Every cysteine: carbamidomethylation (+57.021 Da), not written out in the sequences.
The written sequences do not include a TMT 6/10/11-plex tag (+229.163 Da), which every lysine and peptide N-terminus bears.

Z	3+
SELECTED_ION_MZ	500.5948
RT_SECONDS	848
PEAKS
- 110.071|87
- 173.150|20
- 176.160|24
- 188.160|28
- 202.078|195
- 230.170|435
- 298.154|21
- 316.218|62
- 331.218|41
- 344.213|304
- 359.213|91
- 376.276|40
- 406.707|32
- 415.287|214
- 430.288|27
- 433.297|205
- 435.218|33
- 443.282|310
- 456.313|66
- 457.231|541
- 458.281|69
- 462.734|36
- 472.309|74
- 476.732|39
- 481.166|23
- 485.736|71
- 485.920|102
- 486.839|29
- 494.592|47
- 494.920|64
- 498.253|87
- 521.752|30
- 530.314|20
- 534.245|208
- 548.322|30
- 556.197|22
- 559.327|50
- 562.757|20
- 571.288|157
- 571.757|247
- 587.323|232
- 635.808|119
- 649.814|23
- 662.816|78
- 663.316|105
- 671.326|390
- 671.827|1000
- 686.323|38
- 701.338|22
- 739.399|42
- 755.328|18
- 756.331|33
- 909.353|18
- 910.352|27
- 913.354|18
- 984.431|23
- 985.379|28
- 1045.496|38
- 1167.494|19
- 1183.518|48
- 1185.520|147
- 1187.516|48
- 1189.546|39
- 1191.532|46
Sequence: EVETQNDGK with a sodium ion in place of a proton (+21.982 Da) (unlocalised)
Match confidence: probable
Matched peaks: 230.170 is cleaved tag, 331.218 is a1+, 359.213 is b1+, 376.276 is y1+, 406.707 is y5++, 415.287 is y2-H2O+, 430.288 is a2+, 433.297 is y2+, 457.231 is y6++, 458.281 is b2+, 481.166 is internal-TQND(na), 494.592 is precursor-H2O+++, 494.920 is precursor-NH3+++, 521.752 is y7++, 559.327 is a3+, 571.288 is y8++, 587.323 is b3+

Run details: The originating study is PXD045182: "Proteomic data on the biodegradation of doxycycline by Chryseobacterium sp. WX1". The sample under study is from Chryseobacterium sp. P567. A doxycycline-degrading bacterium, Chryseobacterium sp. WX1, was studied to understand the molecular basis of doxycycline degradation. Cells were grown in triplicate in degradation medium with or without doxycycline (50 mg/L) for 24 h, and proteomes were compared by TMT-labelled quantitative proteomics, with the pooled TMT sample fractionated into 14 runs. Digest: trypsin. The fragmentation method was HCD, and the measurements were made on Orbitrap Exploris 480.